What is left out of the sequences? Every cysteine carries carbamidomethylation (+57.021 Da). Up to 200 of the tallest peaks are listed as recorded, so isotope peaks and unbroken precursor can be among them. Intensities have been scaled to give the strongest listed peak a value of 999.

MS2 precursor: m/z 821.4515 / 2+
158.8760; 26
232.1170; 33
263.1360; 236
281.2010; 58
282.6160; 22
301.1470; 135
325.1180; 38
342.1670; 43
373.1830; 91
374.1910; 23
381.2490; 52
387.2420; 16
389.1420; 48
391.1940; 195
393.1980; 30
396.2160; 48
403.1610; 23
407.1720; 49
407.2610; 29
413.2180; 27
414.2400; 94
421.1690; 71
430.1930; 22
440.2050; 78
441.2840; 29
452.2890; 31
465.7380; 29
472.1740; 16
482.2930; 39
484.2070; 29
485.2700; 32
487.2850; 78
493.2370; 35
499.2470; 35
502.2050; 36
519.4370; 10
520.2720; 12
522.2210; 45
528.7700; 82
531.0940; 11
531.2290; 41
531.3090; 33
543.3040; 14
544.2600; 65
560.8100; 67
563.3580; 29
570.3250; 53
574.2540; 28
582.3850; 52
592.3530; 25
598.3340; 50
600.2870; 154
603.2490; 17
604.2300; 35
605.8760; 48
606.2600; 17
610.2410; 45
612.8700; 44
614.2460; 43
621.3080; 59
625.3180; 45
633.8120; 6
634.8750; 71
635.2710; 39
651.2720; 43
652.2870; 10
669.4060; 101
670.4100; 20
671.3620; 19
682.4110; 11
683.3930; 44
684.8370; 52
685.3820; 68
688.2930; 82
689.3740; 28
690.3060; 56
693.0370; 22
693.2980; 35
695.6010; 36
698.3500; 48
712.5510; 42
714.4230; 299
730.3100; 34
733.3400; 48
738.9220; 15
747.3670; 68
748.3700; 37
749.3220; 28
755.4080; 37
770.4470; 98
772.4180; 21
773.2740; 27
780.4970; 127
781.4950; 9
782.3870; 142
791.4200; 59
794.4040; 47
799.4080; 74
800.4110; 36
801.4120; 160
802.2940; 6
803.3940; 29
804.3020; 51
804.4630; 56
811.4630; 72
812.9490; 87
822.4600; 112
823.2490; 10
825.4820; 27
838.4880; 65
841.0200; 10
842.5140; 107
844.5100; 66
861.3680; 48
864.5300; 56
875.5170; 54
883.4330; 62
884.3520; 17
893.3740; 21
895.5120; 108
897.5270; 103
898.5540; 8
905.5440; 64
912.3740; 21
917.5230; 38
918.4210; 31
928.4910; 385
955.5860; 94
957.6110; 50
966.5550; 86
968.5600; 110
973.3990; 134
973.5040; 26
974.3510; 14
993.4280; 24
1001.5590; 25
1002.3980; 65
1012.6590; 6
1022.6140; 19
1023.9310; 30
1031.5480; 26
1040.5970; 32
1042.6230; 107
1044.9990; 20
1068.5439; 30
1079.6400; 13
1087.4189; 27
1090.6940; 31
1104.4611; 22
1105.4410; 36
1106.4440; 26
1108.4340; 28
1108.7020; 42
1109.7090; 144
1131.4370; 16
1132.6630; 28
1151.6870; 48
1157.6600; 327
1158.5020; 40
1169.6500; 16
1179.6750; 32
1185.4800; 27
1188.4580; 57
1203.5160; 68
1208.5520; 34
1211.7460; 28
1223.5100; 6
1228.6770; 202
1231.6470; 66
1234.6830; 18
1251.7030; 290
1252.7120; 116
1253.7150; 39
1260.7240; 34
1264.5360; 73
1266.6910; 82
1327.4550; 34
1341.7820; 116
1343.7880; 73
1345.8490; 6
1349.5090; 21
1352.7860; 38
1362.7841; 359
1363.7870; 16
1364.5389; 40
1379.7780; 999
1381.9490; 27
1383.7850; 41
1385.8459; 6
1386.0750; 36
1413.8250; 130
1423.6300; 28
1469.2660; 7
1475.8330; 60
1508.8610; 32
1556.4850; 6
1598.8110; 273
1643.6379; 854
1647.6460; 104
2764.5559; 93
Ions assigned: y2 at 263.14, b3 at 301.15, y3-18 at 373.18, y3 at 391.19, b4-18 at 396.22, b4 at 414.24, b5 at 485.27, b11-18(2+) at 560.81, y10-18(2+) at 570.33, b6 at 600.29, y6 at 714.42, b14(2+) at 738.92, b8-18 at 782.39, prec-17(2+) at 812.95, y7-17 at 825.48, y7 at 842.51, b9 at 928.49, y8 at 955.59, y9 at 1042.62, y10 at 1157.66, y11 at 1228.68, b12-17 at 1234.68, b12 at 1251.70, b12 M+1 at 1252.71, b12 M+2 at 1253.72, y12 at 1341.78, b13-17 at 1362.78, b13-17 M+1 at 1363.79, b13 at 1379.78
Ranked matches:
#1 TQALADSIKPLIQPF	99%
PTMs: none
Chemical formula: C76H124N18O22
Monoisotopic mass: 1640.9138 Da
Share of listed intensity explained: 37%
Backbone bonds with an ion: 10 of 14
From protein: Ferric oxidoreductase domain-containing protein (PDIGIT_LOCUS2291, A0A9W4XQR3)
Position in protein: 626-640
Neutral mass: 1640.888 Da
Order taken from the database: T1-A3, P10-I12

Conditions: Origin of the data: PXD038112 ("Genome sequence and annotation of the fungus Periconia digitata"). In terms of species, the sample is from Periconia digitata. The sample: strain: Y3 (CNCM I-4278); material: mycelium. The sample was digested using trypsin. Instrument: timsTOF Pro.